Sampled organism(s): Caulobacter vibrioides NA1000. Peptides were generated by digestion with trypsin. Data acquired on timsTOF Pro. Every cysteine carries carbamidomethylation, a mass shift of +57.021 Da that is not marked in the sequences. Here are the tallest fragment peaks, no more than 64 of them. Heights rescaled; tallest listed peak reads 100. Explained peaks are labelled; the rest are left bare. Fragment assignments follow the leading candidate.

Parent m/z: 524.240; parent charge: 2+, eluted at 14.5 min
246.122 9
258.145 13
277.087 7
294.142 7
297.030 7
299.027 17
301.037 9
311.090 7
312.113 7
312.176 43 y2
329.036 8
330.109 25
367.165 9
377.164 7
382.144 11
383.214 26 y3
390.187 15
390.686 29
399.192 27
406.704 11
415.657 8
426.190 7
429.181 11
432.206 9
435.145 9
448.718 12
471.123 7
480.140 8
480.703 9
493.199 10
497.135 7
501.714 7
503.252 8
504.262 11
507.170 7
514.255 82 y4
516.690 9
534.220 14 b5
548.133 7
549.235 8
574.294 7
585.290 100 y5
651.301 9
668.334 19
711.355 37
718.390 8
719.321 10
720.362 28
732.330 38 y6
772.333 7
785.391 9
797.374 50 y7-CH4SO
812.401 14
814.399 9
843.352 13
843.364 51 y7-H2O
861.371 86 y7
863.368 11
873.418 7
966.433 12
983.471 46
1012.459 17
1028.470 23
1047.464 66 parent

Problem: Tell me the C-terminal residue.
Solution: Arginine, i.e. R.

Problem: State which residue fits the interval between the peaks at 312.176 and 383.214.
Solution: The spacing comes out at 71.038. That corresponds to alanine (A), residue mass 71.037.

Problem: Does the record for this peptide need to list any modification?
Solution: Yes, the peptide has oxidation on M4.

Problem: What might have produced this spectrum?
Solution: SVEM(ox)AMAHR
Conf.: very strong
Likely co-fragmented peptide: SFTHAADAAR (2+), giving 503.252 y5 | 574.294 y6 | 711.355 y7 | 812.401 y8